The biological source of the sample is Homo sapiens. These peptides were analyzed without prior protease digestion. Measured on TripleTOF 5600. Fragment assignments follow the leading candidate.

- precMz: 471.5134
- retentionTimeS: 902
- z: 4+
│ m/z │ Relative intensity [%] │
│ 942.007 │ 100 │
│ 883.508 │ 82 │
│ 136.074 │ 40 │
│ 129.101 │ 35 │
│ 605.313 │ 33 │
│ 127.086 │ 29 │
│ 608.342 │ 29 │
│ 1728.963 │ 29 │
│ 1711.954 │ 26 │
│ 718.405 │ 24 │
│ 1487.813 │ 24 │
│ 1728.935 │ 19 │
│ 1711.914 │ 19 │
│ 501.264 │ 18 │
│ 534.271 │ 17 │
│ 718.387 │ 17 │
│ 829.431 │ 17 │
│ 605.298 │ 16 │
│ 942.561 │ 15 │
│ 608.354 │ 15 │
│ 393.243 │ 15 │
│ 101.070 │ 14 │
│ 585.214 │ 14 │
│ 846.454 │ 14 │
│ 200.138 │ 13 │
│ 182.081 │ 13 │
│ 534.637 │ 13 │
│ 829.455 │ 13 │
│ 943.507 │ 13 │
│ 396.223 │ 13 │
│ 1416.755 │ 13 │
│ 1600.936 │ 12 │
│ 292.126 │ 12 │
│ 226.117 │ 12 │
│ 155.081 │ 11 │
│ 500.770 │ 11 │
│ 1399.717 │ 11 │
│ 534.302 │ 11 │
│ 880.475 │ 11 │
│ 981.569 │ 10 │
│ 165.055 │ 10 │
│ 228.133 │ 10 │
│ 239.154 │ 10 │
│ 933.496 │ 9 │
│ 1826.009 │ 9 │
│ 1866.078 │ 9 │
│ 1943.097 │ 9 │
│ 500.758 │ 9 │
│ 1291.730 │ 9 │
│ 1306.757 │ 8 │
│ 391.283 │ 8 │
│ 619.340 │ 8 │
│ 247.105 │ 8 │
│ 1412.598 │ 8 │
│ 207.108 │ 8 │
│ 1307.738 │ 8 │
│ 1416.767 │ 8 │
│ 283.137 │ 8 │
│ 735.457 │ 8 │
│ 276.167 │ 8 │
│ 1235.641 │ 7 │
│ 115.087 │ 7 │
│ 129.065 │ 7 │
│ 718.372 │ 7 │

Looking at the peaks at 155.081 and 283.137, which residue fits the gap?
A residue mass of 128.059, that of glutamine (Q), matches the observed gap of 128.056.

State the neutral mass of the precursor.
1882.024 Da, from (m/z − 1.00728) × 4.

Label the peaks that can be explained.
- precursor++, 942.007
- y(7), 883.508
- Imm-Y, 136.074
- a(2), 127.086
- y(5), 608.342
- y(12), 1487.813
- y(14), 1728.935
- y(14)-NH3, 1711.914
- int(YVRD), 534.271
- Imm-Q, 101.070
- y(1), 182.081
- y(13)+++ M+1, 534.637
- b(4), 396.223
- y(13), 1600.936
- y(2)-H2O, 292.126
- b(2), 155.081
- b(9)++, 500.770
- y(11)-NH3, 1399.717
- y(13)+++, 534.302
- y(15), 1826.009
- y(11), 1416.767
- b(3), 283.137

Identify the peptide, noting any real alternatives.
GPQIAYVRDFKAKVQY
Conf.: near certain, 99%
Alternatives: nothing close

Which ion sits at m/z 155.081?
The peak at m/z 155.081 belongs to b(2), i.e. the first 2 residues (GP), charge 1+.